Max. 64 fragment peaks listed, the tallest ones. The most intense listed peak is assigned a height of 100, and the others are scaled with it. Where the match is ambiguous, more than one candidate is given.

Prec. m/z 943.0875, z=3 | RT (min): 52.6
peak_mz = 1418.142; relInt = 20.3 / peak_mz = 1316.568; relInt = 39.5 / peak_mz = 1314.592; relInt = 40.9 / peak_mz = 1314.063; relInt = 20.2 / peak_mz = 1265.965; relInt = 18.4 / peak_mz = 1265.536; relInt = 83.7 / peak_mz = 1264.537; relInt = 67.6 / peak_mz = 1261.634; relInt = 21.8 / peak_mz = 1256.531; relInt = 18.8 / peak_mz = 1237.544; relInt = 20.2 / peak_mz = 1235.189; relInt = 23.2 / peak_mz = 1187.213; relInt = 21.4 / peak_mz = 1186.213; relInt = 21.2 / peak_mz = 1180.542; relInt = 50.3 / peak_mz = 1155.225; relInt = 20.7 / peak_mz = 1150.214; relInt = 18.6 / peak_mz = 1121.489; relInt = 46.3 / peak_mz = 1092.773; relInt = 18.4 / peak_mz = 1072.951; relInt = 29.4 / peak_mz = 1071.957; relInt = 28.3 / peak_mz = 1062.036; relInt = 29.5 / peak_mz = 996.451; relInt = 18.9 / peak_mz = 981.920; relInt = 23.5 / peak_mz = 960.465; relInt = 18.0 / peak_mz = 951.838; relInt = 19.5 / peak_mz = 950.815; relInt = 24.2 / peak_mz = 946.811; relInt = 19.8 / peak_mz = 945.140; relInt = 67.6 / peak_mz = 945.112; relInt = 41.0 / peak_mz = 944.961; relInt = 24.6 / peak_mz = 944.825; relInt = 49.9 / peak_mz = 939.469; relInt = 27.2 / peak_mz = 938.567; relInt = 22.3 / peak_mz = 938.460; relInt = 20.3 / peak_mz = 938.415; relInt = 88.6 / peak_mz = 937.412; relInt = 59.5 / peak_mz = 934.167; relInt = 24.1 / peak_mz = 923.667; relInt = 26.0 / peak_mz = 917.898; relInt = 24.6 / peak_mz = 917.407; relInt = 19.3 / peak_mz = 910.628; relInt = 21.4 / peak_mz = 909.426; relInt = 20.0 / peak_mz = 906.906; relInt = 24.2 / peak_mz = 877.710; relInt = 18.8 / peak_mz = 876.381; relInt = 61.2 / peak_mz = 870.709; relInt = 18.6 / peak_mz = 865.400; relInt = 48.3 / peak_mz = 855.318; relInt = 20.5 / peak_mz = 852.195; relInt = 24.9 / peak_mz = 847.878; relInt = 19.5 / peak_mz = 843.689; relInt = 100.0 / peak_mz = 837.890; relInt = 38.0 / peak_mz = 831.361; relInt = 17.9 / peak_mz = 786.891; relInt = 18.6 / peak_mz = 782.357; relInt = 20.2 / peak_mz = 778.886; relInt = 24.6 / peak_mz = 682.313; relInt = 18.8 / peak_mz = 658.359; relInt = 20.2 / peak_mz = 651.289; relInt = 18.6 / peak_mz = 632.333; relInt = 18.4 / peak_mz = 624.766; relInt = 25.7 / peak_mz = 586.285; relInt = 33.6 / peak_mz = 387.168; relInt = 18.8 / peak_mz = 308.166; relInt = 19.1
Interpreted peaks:
m/z 586.285: b6
m/z 624.766: y10^2
m/z 847.878: b16^2
m/z 865.400: y7
m/z 876.381: y23^3
m/z 937.412: parent-17^3
m/z 981.920: b18^2
m/z 996.451: y8
m/z 1071.957: y18^2
m/z 1121.489: y19^2
m/z 1264.537: y22^2
m/z 1314.063: y23^2
Best candidate: SLVGNDVC(cam)NGHPDTLDHMTTVEEMR
Confidence in the match: probable
Alternative assignments: n/a
Modified residues: carbamidomethylation on C8 | Theoretical neutral mass: 2826.2371 Da | Mass error: +1.3 ppm | Matched intensity: 23% | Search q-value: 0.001 | Protein: Saposin B-type domain-containing protein (XAT740_LOCUS39255, A0A815SNV8) | Position in protein: 364-388 | Measured neutral mass: 2826.241 Da | Residues whose order the peaks leave open: S1-L2, G4-D6, C8-L15, T19-R25

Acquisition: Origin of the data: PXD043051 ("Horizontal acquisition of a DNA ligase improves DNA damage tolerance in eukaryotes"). Sample species: Adineta vaga. The sample: material: whole animal soluble protein extract. The proteins underwent trypsin digestion. Mass spectrometer: timsTOF Pro.